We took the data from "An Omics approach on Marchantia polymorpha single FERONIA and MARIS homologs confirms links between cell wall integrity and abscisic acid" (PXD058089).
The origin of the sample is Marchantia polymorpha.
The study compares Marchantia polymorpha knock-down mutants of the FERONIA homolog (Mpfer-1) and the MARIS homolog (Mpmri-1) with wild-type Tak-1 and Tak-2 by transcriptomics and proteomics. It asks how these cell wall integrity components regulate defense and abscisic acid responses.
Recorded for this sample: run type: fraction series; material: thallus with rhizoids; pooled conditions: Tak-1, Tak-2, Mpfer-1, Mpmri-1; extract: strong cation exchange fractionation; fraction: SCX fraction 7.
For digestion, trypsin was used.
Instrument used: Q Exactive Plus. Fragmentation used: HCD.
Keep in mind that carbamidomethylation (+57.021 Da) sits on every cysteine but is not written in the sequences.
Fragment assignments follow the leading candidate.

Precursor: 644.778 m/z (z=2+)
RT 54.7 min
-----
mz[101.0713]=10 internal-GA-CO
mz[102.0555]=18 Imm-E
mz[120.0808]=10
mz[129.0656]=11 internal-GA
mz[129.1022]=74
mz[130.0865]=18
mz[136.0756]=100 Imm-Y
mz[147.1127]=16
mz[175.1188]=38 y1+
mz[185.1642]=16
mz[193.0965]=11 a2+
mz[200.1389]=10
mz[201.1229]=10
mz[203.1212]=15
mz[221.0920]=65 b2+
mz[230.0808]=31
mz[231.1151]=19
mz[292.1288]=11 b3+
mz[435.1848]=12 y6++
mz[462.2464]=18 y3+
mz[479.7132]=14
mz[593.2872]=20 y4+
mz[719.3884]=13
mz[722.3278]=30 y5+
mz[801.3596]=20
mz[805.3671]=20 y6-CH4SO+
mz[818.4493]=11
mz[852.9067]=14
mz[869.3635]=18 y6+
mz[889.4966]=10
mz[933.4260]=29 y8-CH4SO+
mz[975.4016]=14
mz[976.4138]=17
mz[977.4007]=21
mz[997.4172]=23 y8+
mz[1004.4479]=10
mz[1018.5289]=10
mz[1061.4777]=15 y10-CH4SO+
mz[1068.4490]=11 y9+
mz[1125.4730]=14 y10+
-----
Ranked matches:
- YGAGAM(ox)EMTWR (prob. 0.99)
Explained intensity: 56% | Bonds covered: 8 of 10 | Protein: NADP-dependent oxidoreductase domain-containing protein (AXG93_4905s1160, A0A176VKX2) | Residues: 325-335 | Observed mass: 1287.541 Da | Order not shown by the fragments: G4-A5, T9-W10